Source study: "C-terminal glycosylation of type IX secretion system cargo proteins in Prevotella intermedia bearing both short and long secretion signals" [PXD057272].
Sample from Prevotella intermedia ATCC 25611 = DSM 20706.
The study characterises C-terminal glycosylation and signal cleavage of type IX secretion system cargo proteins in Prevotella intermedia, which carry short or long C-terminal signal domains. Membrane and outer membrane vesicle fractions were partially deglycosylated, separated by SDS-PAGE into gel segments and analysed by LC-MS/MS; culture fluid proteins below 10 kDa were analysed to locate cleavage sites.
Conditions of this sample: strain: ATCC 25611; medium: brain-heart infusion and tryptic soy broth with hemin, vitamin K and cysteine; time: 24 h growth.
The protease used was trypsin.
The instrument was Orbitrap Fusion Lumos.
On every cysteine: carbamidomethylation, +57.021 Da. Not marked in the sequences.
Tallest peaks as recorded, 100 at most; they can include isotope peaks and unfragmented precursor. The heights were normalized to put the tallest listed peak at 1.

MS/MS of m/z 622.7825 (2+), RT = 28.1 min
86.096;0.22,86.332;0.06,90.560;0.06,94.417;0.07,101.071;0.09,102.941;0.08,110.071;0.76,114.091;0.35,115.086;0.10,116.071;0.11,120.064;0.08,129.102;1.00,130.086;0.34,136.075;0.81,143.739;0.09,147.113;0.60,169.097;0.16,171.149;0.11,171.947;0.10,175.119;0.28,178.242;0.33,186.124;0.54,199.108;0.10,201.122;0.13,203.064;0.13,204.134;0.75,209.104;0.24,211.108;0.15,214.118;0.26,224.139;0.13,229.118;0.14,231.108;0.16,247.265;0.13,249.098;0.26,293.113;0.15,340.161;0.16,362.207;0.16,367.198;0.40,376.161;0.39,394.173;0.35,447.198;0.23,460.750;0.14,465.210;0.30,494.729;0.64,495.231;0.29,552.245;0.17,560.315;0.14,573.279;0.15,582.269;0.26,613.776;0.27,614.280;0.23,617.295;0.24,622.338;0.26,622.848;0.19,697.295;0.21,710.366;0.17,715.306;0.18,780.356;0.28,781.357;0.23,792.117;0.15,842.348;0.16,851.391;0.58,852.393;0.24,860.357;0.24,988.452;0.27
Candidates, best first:
1) [+42.0106]-VDHAYSYYGK (85%)
2) something unlisted (15%)
PTMs: acetylation on the N-terminus
Molecular formula: C58H77N13O18
Calculated mass: 1243.5510 Da
Precursor mass error: -0.4 ppm
Identified fragments: 147.113 (y1), 204.134 (y2), 367.198 (y3), 617.295 (y5), 780.356 (y6), 851.391 (y7), 988.452 (y8), 494.729 (y8^2+), 552.245 (y9^2+), 394.173 (b3), 465.210 (b4), 715.306 (b6), 129.102 (y1-18), 130.086 (y1-17), 186.124 (y2-18), 376.161 (b3-18), 447.198 (b4-18), 697.295 (b6-18), 860.357 (b7-18), 114.091 (a1), 229.118 (a2), 613.776 (precursor-18^2+), 209.104 (int HA), 110.071 (immonium H), 136.075 (immonium Y), 495.231 (y8^2+ M+1), 614.280 (precursor-18^2+ M+1), 781.357 (y6 M+1), 852.393 (y7 M+1)